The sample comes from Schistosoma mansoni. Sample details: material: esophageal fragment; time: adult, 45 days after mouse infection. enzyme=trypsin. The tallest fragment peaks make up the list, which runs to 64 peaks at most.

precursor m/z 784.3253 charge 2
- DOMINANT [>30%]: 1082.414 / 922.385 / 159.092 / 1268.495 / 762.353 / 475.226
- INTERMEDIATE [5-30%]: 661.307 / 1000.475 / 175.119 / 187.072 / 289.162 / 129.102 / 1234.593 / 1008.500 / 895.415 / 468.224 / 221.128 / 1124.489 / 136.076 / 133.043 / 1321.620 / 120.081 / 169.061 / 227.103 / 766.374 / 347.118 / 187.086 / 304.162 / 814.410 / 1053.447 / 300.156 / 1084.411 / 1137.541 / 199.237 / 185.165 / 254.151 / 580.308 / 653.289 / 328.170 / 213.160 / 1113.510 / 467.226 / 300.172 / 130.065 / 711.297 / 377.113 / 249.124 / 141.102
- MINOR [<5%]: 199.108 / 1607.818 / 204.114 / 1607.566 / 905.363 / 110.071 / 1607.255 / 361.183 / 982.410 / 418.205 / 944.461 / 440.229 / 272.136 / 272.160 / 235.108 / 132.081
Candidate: EGIWC(cam)C(cam)TWGENR
How sure: secure
Molecular formula: C66H94N20O21S2
Monoisotopic mass: 1566.6344 Da
Mass error: +1.1 ppm
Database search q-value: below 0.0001
Order not shown by the fragments: E1-G2
Peak identities: y8 at 1082.41, y7 at 922.39, immonium W at 159.09, y9 at 1268.50, y6 at 762.35, y4 at 475.23, y5 at 661.31, y1 at 175.12, b2 at 187.07, y2 at 289.16, b4-18 at 468.22, immonium C(cam) at 133.04, b2-18 at 169.06, int. WC(cam) at 347.12, b3 at 300.16, int. IW at 300.17, y11-17^2 at 711.30, y7-17 at 905.36, y3 at 418.21, y2-17 at 272.14, a3 at 272.16